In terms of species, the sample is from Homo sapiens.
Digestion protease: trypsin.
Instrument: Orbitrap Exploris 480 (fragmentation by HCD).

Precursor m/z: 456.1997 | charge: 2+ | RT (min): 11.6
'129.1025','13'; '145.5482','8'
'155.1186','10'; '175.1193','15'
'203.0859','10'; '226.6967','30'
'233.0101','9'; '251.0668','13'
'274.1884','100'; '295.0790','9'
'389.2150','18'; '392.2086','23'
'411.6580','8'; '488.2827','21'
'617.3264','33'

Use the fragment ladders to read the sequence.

Neutral mass 910.385 Da (precursor m/z 456.1997, 2+).

y ions, from the C-terminus, starting at water plus a proton (19.018):
y1 175.1193: +156.1015 = R
y2 274.1884: +99.0691 = V
y3 389.2150: +115.0266 = D
y4 488.2827: +99.0677 = V
y5 617.3264: +129.0437 = E
What is left from the last y ion to MH+: 294.07 = a gap consistent with M(+15.99) + M(+15.99)

From these steps alone: (294.07 Da)EVDVR.

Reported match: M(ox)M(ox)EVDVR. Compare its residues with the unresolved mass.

M(ox)M(ox) weighs 294.071, for the gap of 294.07.
Its calculated mass is 910.389 Da, and the precursor gives 910.385.

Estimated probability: 99%
Fragment annotation:
- 175.12: y1
- 274.19: y2
- 389.22: y3
- 488.28: y4
- 617.33: y5
- 295.08: b2